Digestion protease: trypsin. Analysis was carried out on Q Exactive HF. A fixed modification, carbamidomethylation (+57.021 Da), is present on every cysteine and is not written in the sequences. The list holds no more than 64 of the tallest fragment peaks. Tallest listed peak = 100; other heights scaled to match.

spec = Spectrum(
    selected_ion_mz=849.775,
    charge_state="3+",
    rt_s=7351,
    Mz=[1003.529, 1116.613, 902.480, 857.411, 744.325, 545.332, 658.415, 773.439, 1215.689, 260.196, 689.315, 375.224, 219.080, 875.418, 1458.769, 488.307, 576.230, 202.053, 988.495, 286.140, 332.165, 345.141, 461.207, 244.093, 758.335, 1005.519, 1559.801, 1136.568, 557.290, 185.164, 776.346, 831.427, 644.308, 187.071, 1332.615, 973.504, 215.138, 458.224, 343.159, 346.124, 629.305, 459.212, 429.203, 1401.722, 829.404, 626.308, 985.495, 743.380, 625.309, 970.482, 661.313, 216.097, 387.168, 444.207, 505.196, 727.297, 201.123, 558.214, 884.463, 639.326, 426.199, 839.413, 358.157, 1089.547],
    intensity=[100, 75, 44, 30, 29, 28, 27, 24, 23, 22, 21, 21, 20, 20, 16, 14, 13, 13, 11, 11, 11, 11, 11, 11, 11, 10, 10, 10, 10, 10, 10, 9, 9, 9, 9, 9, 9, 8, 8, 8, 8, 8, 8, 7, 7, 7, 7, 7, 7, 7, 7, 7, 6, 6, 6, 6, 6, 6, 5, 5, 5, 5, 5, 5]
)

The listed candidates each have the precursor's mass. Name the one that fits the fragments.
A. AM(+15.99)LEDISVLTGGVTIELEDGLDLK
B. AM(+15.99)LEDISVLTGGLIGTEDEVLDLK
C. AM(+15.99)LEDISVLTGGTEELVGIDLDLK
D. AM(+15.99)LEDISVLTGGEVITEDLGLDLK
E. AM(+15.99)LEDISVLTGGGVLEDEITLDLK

Answer: D
Number of matched b and y ions: 17 for A, 15 for B, 16 for C, 22 for D and 15 for E.

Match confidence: firm
Fragment annotation: 260.196: y2, 375.224: y3, 488.307: y4, 545.332: y5, 658.415: y6, 773.439: y7, 902.480: y8, 1003.529: y9, 1116.613: y10, 1215.689: y11, 1458.769: y14, 1559.801: y15, 219.080: b2, 332.165: b3, 461.207: b4, 576.230: b5, 689.315: b6, 776.346: b7, 875.418: b8, 988.495: b9, 1089.547: b10, 1332.615: b13, 884.463: y8-18, 558.214: b5-18, 758.335: b7-18, 857.411: b8-18, 970.482: b9-18, 187.071: int. GE, 201.123: int. IS, 215.138: int. LT, 216.097: int. TGG, 244.093: int. GGE, 286.140: int. GEV, 343.159: int. GGEV, 345.141: int. TGGE, 346.124: int. TED, 358.157: int. LED, 505.196: int. M(+15.99)LED